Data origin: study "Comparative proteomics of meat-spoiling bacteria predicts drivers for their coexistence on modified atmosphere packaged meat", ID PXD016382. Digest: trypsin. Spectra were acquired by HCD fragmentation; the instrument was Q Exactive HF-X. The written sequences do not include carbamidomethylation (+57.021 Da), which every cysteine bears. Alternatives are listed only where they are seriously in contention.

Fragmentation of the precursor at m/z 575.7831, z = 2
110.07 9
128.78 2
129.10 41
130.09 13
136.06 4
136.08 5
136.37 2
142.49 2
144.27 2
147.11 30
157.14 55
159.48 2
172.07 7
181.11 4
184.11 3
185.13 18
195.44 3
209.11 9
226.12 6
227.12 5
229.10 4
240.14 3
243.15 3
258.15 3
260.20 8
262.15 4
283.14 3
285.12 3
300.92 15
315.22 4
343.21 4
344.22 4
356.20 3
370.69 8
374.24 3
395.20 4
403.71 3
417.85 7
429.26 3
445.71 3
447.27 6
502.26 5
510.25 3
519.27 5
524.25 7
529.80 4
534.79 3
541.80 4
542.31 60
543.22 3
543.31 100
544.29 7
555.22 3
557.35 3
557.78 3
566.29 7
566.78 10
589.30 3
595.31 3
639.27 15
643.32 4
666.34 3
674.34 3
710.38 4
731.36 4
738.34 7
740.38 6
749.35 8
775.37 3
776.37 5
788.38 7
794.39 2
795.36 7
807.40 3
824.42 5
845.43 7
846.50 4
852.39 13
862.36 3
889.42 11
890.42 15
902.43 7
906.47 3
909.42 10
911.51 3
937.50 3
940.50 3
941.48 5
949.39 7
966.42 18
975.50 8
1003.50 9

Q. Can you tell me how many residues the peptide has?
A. The peptide is 11 residues long.

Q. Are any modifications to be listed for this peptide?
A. Yes, this peptide has oxidation on M9.

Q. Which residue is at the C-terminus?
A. Lysine (K).

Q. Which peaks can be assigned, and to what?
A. 129.10 is y1-H2O; 130.09 is y1-NH3; 147.11 is y1; 157.14 is a2; 185.13 is b2; 229.10 is internal NGG; 356.20 is b4; 395.20 is y3; 524.25 is y4; 566.78 is precursor-H2O^2; 639.27 is y5; 731.36 is y7-CH4SO; 738.34 is y6; 795.36 is y7; 852.39 is y8; 902.43 is y9-CH4SO; 949.39 is y9-NH3; 966.42 is y9

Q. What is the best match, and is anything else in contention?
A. AINGGVDEM[Oxidation]TK
Certainty: 99%

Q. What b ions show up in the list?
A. b2 and b4.